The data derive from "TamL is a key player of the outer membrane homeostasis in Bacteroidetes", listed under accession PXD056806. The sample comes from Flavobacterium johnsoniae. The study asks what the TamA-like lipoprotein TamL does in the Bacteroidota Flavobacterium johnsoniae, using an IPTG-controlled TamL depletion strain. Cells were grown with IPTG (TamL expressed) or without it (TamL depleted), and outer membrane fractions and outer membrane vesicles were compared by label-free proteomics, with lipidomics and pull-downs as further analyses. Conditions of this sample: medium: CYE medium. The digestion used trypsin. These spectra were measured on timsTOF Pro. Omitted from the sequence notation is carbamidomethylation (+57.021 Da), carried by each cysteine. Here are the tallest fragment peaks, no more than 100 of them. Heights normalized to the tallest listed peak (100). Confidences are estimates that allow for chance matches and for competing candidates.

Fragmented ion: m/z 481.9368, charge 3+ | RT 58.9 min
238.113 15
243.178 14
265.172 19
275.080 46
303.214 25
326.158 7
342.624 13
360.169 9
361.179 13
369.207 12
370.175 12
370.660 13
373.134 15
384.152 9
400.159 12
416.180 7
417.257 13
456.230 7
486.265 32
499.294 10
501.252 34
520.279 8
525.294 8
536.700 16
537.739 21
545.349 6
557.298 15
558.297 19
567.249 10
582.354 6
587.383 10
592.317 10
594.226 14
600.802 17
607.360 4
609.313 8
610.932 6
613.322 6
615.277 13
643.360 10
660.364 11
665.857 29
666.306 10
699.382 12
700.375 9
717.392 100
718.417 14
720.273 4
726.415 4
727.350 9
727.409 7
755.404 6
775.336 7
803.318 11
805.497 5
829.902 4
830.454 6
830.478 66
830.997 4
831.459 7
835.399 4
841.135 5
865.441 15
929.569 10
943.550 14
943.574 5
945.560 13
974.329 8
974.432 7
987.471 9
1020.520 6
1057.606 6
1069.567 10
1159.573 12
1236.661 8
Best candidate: ILCNLLGDEIKR (prob. 0.99)
Molecular formula: C62H110N18O19S
Share of listed intensity explained: 34%
Bonds covered: 9 of 11
Source protein: Uronate isomerase (uxaC, A5FC03)
Position in protein: 428-439
Neutral mass: 1442.789 Da
Order not fixed by the main ion series: E9-I10, K11-R12
Peaks accounted for: 303.21 is y2+, 501.25 is b4+, 545.35 is y4+, 600.80 is y10-NH3++, 609.31 is y10++, 660.36 is y5+, 665.86 is y11++, 699.38 is y6-H2O+, 700.38 is y6-NH3+, 717.39 is y6+, 727.41 is b6+, 830.48 is y7+, 943.55 is y8+, 1057.61 is y9+